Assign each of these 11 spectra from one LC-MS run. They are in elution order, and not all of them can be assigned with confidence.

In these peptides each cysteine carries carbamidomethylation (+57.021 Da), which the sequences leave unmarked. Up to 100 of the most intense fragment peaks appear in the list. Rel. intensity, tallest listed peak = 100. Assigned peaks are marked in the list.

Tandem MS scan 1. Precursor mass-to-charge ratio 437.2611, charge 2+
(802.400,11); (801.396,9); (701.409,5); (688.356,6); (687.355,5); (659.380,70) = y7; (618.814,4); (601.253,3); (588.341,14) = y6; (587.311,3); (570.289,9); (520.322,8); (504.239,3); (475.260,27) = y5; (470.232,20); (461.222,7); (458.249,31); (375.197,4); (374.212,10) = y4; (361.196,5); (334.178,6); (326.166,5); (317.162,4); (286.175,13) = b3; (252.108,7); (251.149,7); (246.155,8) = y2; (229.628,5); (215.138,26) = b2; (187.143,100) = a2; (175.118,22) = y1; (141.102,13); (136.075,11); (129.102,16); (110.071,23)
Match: TIAITGAAR
Reliability: 99%
Could also be: n/a
PTMs: none
Calculated mass: 872.5080 Da
Error: -0.4 ppm
Intensity explained: 56%
Backbone bonds with an ion: 6 of 8
Residues whose order the peaks leave open: T1-I2, G6-A7

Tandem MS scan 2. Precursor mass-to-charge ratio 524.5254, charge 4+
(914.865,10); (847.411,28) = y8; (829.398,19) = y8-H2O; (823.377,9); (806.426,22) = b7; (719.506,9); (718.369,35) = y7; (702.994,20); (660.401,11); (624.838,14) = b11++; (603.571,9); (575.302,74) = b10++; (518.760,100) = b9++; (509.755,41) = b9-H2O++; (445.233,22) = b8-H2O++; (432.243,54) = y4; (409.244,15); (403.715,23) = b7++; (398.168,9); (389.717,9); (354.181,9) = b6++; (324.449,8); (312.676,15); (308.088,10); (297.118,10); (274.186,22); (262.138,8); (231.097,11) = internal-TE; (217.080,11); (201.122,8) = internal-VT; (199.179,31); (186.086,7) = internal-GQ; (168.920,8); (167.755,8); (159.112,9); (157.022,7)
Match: NDRIHAVTELVEGQTPSTK
Reliability: 90%
Could also be: n/a
PTMs: none
Calculated mass: 2094.0705 Da
Error: +0.9 ppm
Intensity explained: 65%
Backbone bonds with an ion: 7 of 18
Residues whose order the peaks leave open: N1-A6, T8-E9, G13-T15, P16-K19

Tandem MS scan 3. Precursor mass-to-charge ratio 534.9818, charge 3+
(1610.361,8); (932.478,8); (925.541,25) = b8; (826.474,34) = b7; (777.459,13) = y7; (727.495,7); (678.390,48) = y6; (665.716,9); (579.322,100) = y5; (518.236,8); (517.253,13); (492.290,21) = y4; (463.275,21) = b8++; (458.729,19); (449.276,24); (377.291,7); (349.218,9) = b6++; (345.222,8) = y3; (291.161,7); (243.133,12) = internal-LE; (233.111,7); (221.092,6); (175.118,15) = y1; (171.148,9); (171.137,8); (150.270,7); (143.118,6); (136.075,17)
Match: GKRLELEVVSFAVR
Reliability: 99%
Could also be: n/a
PTMs: none
Calculated mass: 1601.9253 Da
Error: -1.1 ppm
Intensity explained: 64%
Backbone bonds with an ion: 7 of 13
Residues whose order the peaks leave open: G1-L6, A12-V13

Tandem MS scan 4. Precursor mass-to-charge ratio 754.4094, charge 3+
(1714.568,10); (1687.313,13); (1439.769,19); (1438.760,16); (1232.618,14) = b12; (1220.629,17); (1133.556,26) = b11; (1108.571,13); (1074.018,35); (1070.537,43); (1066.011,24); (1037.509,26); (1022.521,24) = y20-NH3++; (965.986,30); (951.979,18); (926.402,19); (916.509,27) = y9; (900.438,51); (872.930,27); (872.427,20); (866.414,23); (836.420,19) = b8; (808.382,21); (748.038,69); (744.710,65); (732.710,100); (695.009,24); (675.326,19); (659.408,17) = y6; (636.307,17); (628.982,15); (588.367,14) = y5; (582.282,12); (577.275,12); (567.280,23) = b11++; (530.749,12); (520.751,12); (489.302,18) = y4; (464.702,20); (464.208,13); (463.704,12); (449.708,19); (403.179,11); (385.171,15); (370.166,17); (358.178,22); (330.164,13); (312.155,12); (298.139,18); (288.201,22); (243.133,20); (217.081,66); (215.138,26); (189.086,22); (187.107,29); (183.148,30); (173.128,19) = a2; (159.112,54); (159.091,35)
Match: SIAEQGHLPAEVLDAAAVTIQK
Reliability: 85%
Could also be: SIEAQGHLPAEVLDAAAVTIQK (confidence 5%)
The order of two neighbouring residues is in doubt.
PTMs: none
Calculated mass: 2260.2063 Da
Error: +0.0 ppm
Intensity explained: 14%
Backbone bonds with an ion: 7 of 21
Residues whose order the peaks leave open: S1-L8, P9-E11, D14-A16, T19-K22

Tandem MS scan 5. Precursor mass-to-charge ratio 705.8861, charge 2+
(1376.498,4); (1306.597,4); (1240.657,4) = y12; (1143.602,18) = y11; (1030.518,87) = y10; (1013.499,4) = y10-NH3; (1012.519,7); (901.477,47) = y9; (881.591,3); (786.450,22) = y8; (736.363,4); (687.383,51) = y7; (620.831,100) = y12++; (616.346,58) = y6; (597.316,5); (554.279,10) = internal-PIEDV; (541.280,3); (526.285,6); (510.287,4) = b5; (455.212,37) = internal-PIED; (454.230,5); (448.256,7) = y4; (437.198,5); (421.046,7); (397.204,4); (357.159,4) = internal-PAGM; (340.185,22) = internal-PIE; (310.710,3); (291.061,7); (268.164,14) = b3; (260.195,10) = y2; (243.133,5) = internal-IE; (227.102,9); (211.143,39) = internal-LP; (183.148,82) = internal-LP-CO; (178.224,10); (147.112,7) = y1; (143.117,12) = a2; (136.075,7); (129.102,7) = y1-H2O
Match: GLPIEDVAPAGMLK
Reliability: 99%
Could also be: n/a
PTMs: none
Calculated mass: 1409.7588 Da
Error: -0.8 ppm
Intensity explained: 88%
Backbone bonds with an ion: 10 of 13
Residues whose order the peaks leave open: G1-L2, P9-A10, G11-M12

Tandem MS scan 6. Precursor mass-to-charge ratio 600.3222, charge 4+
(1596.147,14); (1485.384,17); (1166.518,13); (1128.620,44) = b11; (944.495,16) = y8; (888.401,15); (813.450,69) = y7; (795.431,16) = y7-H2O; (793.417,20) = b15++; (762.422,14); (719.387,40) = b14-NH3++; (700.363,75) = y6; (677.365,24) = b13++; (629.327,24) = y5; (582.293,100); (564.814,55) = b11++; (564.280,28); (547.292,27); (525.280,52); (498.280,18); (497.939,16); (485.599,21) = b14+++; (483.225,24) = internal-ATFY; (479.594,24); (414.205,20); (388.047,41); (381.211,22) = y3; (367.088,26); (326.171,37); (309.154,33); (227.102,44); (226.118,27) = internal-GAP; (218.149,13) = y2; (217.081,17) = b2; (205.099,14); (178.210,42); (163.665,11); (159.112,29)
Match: TDKLKVDLSGAPQTMLATFYAK
Reliability: 90%
Could also be: n/a
PTMs: none
Calculated mass: 2397.2614 Da
Error: -0.7 ppm
Intensity explained: 44%
Backbone bonds with an ion: 9 of 21
Residues whose order the peaks leave open: T1-D2, K3-A11, P12-Q13, T18-F19, A21-K22

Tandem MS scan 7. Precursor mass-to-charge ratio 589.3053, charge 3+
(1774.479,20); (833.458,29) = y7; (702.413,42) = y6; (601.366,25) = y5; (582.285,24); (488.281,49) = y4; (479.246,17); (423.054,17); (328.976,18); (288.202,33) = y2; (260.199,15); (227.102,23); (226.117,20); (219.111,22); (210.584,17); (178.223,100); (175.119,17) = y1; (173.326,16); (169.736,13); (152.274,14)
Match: TSTGTGLVSEMTLAELR
Reliability: 90%
Could also be: n/a
PTMs: none
Calculated mass: 1764.8928 Da
Error: +0.7 ppm
Intensity explained: 37%
Backbone bonds with an ion: 6 of 16
Residues whose order the peaks leave open: T1-E10, A14-E15

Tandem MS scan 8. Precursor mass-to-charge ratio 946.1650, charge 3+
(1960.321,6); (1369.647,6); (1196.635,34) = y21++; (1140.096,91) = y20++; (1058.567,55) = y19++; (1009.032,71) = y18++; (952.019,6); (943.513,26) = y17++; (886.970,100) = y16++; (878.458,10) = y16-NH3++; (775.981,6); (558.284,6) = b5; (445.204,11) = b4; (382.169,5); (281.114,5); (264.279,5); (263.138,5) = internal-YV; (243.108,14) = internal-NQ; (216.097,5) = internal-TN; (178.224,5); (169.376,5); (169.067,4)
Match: TTNQLYVMLPGSNQLRPVYNLTSAR
Reliability: 90%
Could also be: n/a
PTMs: none
Calculated mass: 2835.4701 Da
Error: +1.1 ppm
Intensity explained: 89%
Backbone bonds with an ion: 6 of 24
Residues whose order the peaks leave open: T1-Q4, P10-R25

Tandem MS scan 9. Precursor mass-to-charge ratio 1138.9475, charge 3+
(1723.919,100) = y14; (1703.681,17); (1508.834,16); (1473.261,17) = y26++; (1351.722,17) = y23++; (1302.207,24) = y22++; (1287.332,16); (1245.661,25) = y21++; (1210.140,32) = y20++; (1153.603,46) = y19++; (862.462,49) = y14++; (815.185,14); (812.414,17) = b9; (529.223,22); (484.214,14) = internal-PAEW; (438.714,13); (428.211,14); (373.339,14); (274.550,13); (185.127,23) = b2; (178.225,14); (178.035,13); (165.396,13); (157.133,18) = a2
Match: ALVDAGADVIALPAEWVPGPLKEYHWNTLLR
Reliability: 90%
Could also be: n/a
PTMs: none
Calculated mass: 3413.8136 Da
Error: +2.1 ppm
Intensity explained: 68%
Backbone bonds with an ion: 8 of 30
Residues whose order the peaks leave open: A1-L2, V3-A5, G6-D8, P13-V17, P18-R31

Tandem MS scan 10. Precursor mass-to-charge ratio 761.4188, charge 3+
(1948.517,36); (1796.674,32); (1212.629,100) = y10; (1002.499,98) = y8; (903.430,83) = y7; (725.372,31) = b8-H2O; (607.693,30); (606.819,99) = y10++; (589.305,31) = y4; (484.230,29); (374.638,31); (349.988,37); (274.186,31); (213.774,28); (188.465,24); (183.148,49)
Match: TATDIGLALITPIVGQEWLDR
Reliability: 60%
Could also be: n/a

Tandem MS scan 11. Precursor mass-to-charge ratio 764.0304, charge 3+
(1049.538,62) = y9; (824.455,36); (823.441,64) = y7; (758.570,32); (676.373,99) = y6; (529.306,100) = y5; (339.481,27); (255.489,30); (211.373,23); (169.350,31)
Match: FGGFLDGIDGFDPEFFGISPR
Reliability: 60%
Could also be: n/a

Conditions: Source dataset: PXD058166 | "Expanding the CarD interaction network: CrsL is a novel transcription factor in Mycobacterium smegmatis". The sample was taken from Mycolicibacterium smegmatis. Sample details: material: cells; genotype: ApeB-FLAG; treatment: anhydrotetracycline induction; dose: 10 ng/mL anhydrotetracycline; time: stationary phase (24 h); medium: Middlebrook 7H9 with 0.2% glycerol and 0.05% Tween 80; extract: anti-FLAG immunoprecipitation eluate. Proteolytic enzyme: trypsin. Instrument used: Orbitrap Fusion Lumos. Fragmentation used: HCD.